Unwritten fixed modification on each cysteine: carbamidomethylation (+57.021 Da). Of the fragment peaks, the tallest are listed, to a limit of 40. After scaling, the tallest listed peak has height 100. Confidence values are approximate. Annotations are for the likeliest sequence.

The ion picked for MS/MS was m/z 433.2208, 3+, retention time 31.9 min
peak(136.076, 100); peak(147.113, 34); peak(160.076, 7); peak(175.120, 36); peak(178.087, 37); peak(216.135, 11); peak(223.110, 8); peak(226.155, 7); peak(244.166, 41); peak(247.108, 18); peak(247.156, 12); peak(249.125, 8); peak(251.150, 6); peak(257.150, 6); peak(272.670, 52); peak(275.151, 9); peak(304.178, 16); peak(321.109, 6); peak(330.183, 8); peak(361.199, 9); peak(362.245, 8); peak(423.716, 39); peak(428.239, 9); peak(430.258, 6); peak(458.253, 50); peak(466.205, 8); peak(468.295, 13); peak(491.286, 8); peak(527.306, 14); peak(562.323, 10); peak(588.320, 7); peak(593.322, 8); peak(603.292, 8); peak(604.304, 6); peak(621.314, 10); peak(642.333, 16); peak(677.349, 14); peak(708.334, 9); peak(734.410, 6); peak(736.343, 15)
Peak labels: y1 +K = 147.113; y3 +SK = 362.245; y4 +E = 491.286; y5 +A = 562.323; y6 +D = 677.349; b2 +RF = 304.178; b4 +PG = 458.253; b5 +Y = 621.314; b6 +D = 736.343; a4 = 430.258; a5 = 593.322; imm. Y = 136.076
Interpretation: RFPGYDAESKK
Probability: 0.90
Backbone bonds with an ion: 7 of 10; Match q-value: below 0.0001; Protein: Large ribosomal subunit protein uL18 (RpL5, O76190); Protein positions: 179-189; Residues whose order the peaks leave open: R1-F2, P3-G4, S9-K10

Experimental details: This one is from Bombyx mori. The digesting enzyme was trypsin. MS/MS on Orbitrap Exploris 480, fragmentation by HCD.